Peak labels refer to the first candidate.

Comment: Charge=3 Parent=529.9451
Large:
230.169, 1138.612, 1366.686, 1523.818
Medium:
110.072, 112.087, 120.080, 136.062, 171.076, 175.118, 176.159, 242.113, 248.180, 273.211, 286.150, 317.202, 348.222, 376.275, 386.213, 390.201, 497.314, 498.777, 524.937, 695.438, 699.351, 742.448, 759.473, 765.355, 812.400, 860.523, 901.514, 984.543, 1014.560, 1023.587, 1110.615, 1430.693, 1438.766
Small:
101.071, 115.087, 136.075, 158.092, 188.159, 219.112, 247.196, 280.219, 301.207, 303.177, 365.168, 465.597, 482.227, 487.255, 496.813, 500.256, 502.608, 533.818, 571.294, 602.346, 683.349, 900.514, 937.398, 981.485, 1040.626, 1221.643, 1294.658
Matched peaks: [(175.118, "y1 +R"), (303.177, "y2 +Q"), (759.473, "b3 +(+229.16)-K(+229.16)GD"), (860.523, "b4 +T"), (1023.587, "b5 +Y"), (1138.612, "b6 +D"), (158.092, "y1-NH3"), (286.150, "y2-NH3"), (386.213, "y3-CH4SO"), (765.355, "y6-CH4SO"), (937.398, "y8-CH4SO"), (742.448, "b3-NH3"), (1221.643, "b7-CH4SO"), (1110.615, "a6"), (101.071, "immonium Q"), (112.087, "immonium R-NH3"), (136.075, "immonium Y"), (230.169, "whole tag")]
Match: (+229.16)-K(+229.16)GDTYDM(+15.99)QR (0.99)
Elemental formula: C61[13C]8H112N16[15N]2O22S; Explained intensity: 32%; Bonds covered: 6 of 8; Stretches of unproven order: K1-D3

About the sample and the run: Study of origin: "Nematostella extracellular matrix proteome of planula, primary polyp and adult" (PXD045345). Material from Nematostella vectensis was analysed. Recorded for this sample: material: decellularized mesoglea (extracellular matrix). The proteins were cleaved with trypsin. Tandem mass spectra were obtained on Q Exactive.